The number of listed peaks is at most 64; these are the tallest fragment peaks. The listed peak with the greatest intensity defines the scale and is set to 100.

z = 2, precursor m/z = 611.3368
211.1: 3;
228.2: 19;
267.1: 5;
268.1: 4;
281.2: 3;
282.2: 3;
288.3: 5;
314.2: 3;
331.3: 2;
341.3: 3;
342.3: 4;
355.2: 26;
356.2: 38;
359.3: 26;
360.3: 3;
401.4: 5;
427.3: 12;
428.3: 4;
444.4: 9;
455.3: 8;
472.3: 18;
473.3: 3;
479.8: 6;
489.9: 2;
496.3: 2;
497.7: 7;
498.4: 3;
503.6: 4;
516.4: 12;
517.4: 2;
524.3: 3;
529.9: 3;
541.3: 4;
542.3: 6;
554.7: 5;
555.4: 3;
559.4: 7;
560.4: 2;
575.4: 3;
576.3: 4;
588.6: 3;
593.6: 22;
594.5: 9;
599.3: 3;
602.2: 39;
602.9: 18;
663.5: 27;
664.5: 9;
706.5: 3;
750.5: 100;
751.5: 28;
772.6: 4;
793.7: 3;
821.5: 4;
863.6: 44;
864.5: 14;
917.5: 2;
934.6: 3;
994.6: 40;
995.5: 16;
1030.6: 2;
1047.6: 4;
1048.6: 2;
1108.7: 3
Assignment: LNMLSFDLLR
Estimated confidence: 0.99
Mass error: +0.3 ppm
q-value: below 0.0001
Precursor neutral mass: 1220.659 Da
Ion assignments:
211.1 b(2)-NH3
228.2 b(2)
288.3 y(2)
331.3 a(3)
341.3 b(3)-H2O
342.3 b(3)-NH3
359.3 b(3)
360.3 b(3) iso1
401.4 y(3)
444.4 a(4)
455.3 b(4)-NH3
472.3 b(4)
473.3 b(4) iso1
498.4 y(4)-H2O
516.4 y(4)
517.4 y(4) iso1
541.3 b(5)-H2O
542.3 b(5)-NH3
559.4 b(5)
560.4 b(5) iso1
602.2 p-H2O^2+
663.5 y(5)
664.5 y(5) iso1
706.5 b(6)
750.5 y(6)
751.5 y(6) iso1
821.5 b(7)
863.6 y(7)
864.5 y(7) iso1
917.5 b(8)-NH3
934.6 b(8)
994.6 y(8)
995.5 y(8) iso1
1030.6 b(9)-NH3
1047.6 b(9)
1048.6 b(9) iso1
1108.7 y(9)

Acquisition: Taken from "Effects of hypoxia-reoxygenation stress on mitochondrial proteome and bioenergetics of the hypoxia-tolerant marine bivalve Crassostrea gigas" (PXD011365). Sample species: Magallana gigas. Sample details: material: gill mitochondria; extract: phosphoprotein-enriched mitochondrial proteins. Digestion was done with trypsin. MS2 resolution: low (0.5 m/z tolerance).